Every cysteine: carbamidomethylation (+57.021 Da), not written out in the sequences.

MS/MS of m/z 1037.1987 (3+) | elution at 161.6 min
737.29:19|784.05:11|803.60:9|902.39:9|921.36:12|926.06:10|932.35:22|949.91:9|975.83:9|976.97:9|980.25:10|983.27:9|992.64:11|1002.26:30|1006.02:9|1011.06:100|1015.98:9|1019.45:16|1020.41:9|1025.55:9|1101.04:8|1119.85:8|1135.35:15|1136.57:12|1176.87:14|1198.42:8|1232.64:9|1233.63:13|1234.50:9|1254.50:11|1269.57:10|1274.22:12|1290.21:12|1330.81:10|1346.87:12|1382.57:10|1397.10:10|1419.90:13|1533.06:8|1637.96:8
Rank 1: GGGEIVNLLGN[+0.9840]GSAYYAPAASLTEMVEAILK
P(correct): 45%
Other possibilities: GGGEIVN[+0.9840]LLGNGSAYYAPAASLTEMVEAILK - 5%
Same sequence; the site is what is uncertain.
Observed mass: 3108.574 Da
Explained peaks for the first candidate:
784.05: b(16) 2+
803.60: y(7)
932.35: y(8)
1025.55: b(11)
1101.04: y(21) 2+
1233.63: y(11)
1234.50: y(11) isotope
1269.57: b(26) 2+
1637.96: b(17)

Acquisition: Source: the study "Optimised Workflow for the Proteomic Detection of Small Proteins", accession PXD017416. Organism: Bacillus subtilis subsp. subtilis str. 168. Recorded for this sample: strain: 168 trp+; material: cells; extract: trypsin digest; method: LTQ Orbitrap Elite, CID. The digesting enzyme was trypsin. These are CID spectra. Fragment m/z values are accurate only to about 0.5.